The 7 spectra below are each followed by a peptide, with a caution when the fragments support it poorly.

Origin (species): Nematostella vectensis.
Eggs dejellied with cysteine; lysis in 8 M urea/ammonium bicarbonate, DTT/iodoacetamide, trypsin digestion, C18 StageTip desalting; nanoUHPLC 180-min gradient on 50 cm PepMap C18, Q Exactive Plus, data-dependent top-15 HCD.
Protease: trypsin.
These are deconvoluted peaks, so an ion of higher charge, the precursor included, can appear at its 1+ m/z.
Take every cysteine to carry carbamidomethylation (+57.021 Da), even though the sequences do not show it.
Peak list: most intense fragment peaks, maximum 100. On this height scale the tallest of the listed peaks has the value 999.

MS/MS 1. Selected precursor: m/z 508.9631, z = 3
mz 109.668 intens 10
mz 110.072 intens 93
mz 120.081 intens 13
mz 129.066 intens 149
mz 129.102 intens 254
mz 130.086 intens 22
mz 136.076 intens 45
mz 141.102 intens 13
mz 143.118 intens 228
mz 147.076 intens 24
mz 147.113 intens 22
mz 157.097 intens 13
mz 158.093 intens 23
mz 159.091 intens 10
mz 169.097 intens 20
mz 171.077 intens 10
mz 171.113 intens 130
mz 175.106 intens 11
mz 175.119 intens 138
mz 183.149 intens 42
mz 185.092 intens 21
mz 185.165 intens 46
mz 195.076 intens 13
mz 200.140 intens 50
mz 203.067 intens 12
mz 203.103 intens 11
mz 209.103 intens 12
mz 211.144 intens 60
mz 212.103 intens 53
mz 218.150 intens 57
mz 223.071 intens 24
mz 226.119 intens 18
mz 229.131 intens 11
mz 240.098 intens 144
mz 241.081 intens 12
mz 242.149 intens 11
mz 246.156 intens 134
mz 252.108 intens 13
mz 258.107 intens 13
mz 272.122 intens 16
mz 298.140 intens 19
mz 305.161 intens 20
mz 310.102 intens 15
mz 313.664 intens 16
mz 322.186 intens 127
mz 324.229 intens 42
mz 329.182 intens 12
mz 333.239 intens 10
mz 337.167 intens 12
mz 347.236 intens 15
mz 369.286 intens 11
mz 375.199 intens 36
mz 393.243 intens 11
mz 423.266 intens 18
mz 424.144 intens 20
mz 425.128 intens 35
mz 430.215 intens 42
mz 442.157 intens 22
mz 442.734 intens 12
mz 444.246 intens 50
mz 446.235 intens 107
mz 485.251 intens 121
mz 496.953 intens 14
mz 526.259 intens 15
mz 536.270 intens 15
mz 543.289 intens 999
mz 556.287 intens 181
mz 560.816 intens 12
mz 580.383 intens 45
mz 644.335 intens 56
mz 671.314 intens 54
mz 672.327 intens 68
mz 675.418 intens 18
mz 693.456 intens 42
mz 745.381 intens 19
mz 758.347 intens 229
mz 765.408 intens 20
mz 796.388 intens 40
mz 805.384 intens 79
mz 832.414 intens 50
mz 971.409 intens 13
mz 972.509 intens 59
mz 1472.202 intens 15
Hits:
1. AVAKPLLSTTPAEAR (confidence 0.99)
Precursor mass error: +0.2 ppm; Protein's organism: Nematostella vectensis
Marked peaks:
| m/z | ion |
|---|---|
| 141.102 | internal-PA-CO |
| 143.118 | a2 |
| 158.093 | y1-NH3 |
| 169.097 | internal-PA |
| 171.113 | b2 |
| 175.106 | internal-TT-CO |
| 175.119 | y1 |
| 183.149 | internal-PL-CO |
| 185.092 | internal-TT-H2O |
| 200.140 | internal-AK |
| 203.103 | internal-TT |
| 211.144 | internal-PL |
| 229.131 | y2-NH3 |
| 242.149 | b3 |
| 246.156 | y2 |
| 272.122 | internal-AEA |
| 298.140 | internal-PAE |
| 313.664 | y6-H2O^2 |
| 324.229 | internal-PLL |
| 347.236 | b7^2 |
| 375.199 | y3 |
| 446.235 | y4 |
| 526.259 | y5-NH3 |
| 543.289 | y5 |
| 580.383 | b6 |
| 644.335 | y6 |
| 745.381 | y7 |
| 832.414 | y8 |

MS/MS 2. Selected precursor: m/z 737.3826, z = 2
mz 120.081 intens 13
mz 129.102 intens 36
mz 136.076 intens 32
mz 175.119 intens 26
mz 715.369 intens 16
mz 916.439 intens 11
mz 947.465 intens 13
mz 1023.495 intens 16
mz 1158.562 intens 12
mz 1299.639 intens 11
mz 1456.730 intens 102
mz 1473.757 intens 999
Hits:
1. RGYTNVFNALYR (confidence 0.60)
Marked peaks:
| m/z | ion |
|---|---|
| 120.081 | imm(F) |
| 136.076 | imm(Y) |
| 175.119 | y1 |
| 1023.495 | b9 |
| 1299.639 | b11 |
| 1473.757 | precursor |

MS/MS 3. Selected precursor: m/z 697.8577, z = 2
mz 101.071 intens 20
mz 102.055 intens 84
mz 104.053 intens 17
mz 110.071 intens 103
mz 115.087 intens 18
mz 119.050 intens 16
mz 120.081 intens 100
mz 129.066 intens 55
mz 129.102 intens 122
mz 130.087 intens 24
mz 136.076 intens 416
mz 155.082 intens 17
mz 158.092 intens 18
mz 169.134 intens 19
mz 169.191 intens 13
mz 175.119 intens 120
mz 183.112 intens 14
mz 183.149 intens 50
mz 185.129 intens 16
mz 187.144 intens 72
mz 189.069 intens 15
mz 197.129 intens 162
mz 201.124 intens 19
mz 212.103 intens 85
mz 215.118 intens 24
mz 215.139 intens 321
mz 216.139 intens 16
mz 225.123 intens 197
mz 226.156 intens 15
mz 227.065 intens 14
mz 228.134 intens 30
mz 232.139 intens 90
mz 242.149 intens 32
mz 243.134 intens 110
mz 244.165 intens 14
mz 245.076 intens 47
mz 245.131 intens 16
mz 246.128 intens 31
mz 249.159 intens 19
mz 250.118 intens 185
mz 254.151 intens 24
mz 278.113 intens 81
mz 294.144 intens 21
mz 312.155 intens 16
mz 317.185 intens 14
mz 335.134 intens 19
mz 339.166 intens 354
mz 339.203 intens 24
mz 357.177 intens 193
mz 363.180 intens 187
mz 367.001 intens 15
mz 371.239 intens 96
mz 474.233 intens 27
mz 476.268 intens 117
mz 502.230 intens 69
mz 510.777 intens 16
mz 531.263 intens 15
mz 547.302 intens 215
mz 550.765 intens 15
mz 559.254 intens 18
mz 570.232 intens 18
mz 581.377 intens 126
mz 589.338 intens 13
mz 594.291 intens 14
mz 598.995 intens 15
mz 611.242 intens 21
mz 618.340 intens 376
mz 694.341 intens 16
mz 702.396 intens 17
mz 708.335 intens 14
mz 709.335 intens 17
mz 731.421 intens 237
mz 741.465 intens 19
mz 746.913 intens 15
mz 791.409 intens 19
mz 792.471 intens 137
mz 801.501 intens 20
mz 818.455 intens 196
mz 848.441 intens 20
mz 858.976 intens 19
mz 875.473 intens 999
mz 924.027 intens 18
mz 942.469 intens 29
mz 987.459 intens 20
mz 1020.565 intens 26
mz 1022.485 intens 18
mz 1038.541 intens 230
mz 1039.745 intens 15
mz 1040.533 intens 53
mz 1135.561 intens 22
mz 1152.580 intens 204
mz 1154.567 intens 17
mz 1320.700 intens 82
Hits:
1. ELNYGSLAAIMGR (confidence 0.99)
Precursor mass error: -1.1 ppm
Marked peaks:
| m/z | ion |
|---|---|
| 102.055 | a1 |
| 104.053 | imm(M) |
| 136.076 | imm(Y) |
| 158.092 | y1-NH3 |
| 175.119 | y1 |
| 183.112 | internal-SL-H2O |
| 185.129 | internal-LA |
| 189.069 | internal-MG |
| 201.124 | internal-SL |
| 215.139 | a2 |
| 216.139 | a2+i |
| 225.123 | b2-H2O |
| 228.134 | internal-LN |
| 232.139 | y2 |
| 243.134 | b2 |
| 245.131 | internal-IM |
| 250.118 | internal-NY-CO |
| 278.113 | internal-NY |
| 335.134 | internal-NYG |
| 339.166 | b3-H2O |
| 357.177 | b3 |
| 363.180 | y3 |
| 476.268 | y4 |
| 502.230 | b4-H2O |
| 547.302 | y5 |
| 559.254 | b5-H2O |
| 618.340 | y6 |
| 731.421 | y7 |
| 818.455 | y8 |
| 875.473 | y9 |
| 1038.541 | y10 |
| 1135.561 | y11-NH3 |
| 1152.580 | y11 |

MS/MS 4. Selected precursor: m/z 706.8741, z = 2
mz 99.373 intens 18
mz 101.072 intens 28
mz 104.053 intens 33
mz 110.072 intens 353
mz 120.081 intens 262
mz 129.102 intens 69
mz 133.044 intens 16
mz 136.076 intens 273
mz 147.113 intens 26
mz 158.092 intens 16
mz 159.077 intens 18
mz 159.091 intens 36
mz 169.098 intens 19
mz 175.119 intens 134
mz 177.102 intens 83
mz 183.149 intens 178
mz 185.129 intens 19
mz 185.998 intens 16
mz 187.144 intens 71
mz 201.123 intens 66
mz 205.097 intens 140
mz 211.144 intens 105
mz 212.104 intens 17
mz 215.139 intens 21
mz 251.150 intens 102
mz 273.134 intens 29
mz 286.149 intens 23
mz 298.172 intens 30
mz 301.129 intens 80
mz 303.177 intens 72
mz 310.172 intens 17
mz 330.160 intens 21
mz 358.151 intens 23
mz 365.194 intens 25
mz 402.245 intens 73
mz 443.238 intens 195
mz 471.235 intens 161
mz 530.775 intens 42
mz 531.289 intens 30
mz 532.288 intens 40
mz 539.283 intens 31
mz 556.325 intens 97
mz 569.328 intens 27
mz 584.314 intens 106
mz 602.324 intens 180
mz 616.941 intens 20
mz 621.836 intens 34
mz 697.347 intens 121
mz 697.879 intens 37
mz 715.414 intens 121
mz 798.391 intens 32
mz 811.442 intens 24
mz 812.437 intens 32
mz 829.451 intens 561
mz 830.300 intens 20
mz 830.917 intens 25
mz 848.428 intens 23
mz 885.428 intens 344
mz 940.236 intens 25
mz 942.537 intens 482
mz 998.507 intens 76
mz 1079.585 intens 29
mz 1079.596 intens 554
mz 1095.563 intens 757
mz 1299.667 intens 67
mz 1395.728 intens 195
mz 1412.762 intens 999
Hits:
1. GFIPLSTPFFMR (confidence 0.99)
Precursor mass error: +1.0 ppm; Protein's organism: Nematostella vectensis
Marked peaks:
| m/z | ion |
|---|---|
| 104.053 | imm(M) |
| 120.081 | imm(F) |
| 158.092 | y1-NH3 |
| 175.119 | y1 |
| 177.102 | a2 |
| 205.097 | b2 |
| 539.283 | y9-H2O^2 |
| 697.347 | y5 |
| 798.391 | y6 |
| 885.428 | y7 |
| 998.507 | y8 |
| 1095.563 | y9 |

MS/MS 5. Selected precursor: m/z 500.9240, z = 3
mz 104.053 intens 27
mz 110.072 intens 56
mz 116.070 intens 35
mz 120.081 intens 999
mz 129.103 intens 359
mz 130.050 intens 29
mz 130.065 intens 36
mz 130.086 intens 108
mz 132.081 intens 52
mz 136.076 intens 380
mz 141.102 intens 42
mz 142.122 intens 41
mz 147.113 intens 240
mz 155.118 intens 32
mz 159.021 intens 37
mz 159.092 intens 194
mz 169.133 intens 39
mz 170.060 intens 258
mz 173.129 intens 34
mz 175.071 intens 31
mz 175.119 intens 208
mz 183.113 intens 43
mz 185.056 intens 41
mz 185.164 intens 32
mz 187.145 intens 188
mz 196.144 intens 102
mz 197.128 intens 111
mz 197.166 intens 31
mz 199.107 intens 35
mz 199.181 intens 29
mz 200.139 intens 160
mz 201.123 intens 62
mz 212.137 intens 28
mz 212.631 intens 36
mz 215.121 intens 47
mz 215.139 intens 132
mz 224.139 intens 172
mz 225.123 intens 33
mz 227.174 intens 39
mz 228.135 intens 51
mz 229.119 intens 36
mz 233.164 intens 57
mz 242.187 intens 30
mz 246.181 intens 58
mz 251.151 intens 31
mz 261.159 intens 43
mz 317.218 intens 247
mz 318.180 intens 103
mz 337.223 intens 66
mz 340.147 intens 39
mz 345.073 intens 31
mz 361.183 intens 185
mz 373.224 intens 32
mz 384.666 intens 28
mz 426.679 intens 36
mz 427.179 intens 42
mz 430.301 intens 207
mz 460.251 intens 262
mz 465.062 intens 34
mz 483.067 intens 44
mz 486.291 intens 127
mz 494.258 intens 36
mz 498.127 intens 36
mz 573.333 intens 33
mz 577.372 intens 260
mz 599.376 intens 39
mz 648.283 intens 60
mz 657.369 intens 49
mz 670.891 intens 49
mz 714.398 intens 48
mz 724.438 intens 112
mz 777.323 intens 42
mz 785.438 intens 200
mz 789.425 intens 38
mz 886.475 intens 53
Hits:
1. KIMCDEFFIGLK (confidence 0.99)
Precursor mass error: -1.0 ppm; Protein's organism: Nematostella vectensis
Marked peaks:
| m/z | ion |
|---|---|
| 104.053 | imm(M) |
| 120.081 | imm(F) |
| 129.103 | y1-H2O |
| 130.086 | y1-NH3 |
| 147.113 | y1 |
| 242.187 | b2 |
| 317.218 | y3 |
| 318.180 | internal-FIG |
| 373.224 | b3 |
| 430.301 | y4 |
| 577.372 | y5 |
| 648.283 | b5 |
| 724.438 | y6 |
| 777.323 | b6 |

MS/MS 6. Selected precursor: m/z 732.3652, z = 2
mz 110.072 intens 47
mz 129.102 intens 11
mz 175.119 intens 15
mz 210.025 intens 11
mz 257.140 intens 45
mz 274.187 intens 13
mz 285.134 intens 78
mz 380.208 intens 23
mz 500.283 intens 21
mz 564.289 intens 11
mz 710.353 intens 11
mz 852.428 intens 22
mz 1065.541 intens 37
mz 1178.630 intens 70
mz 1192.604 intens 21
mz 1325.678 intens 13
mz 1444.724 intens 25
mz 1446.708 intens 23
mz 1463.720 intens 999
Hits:
1. AAETLREEGFQGR (confidence 0.90)
Precursor mass error: -0.4 ppm; Protein's organism: Nematostella vectensis
Marked peaks:
| m/z | ion |
|---|---|
| 175.119 | y1 |
| 564.289 | y5 |
| 1192.604 | y10 |
| 1463.720 | precursor |

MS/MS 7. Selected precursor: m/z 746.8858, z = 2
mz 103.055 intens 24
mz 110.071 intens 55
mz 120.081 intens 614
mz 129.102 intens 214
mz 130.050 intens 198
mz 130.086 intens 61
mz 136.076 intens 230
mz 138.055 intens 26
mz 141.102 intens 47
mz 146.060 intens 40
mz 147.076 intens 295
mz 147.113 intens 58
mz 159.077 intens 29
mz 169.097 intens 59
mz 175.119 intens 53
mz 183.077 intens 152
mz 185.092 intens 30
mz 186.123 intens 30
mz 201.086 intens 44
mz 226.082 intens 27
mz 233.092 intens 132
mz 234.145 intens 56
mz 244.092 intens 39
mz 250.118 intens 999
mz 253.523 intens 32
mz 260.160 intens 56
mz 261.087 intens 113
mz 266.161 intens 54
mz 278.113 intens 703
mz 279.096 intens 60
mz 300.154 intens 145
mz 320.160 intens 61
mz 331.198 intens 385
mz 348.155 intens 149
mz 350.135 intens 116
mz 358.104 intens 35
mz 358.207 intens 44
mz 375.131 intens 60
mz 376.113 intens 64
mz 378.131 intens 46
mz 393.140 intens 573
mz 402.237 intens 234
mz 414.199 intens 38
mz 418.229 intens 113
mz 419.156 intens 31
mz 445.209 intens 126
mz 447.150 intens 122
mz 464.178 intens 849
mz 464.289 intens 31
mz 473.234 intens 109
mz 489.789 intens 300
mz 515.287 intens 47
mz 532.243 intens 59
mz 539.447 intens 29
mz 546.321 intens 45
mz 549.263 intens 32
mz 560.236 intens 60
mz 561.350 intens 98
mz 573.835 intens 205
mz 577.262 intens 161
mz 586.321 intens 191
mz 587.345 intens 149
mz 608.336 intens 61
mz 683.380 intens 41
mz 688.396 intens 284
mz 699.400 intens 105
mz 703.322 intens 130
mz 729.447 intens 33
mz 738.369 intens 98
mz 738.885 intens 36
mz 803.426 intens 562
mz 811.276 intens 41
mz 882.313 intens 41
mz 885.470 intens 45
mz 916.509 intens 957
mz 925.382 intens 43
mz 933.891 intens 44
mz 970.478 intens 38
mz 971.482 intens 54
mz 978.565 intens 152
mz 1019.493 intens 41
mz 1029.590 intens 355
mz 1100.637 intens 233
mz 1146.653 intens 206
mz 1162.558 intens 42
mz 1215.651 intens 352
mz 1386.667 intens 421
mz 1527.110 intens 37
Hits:
1. NYDAIIDTGKAPSK (confidence 0.99)
Precursor mass error: +0.1 ppm; Protein's organism: Nematostella vectensis
Marked peaks:
| m/z | ion |
|---|---|
| 129.102 | y1-H2O |
| 130.086 | y1-NH3 |
| 136.076 | imm(Y) |
| 141.102 | internal-AP-CO |
| 147.113 | y1 |
| 159.077 | internal-TG |
| 169.097 | internal-AP |
| 185.092 | internal-PS |
| 186.123 | internal-GK |
| 234.145 | y2 |
| 250.118 | a2 |
| 261.087 | b2-NH3 |
| 278.113 | b2 |
| 279.096 | internal-YD |
| 300.154 | internal-DAI |
| 331.198 | y3 |
| 350.135 | internal-YDA |
| 358.207 | internal-TGKA |
| 375.131 | b3-H2O |
| 376.113 | b3-NH3 |
| 393.140 | b3 |
| 402.237 | y4 |
| 447.150 | b4-NH3 |
| 464.178 | b4 |
| 549.263 | a5 |
| 560.236 | b5-NH3 |
| 577.262 | b5 |
| 587.345 | y6 |
| 608.336 | y12^2 |
| 688.396 | y7 |
| 738.369 | precursor-NH3^2 |
| 803.426 | y8 |
| 916.509 | y9 |
| 1029.590 | y10 |
| 1100.637 | y11 |
| 1162.558 | b11 |
| 1215.651 | y12 |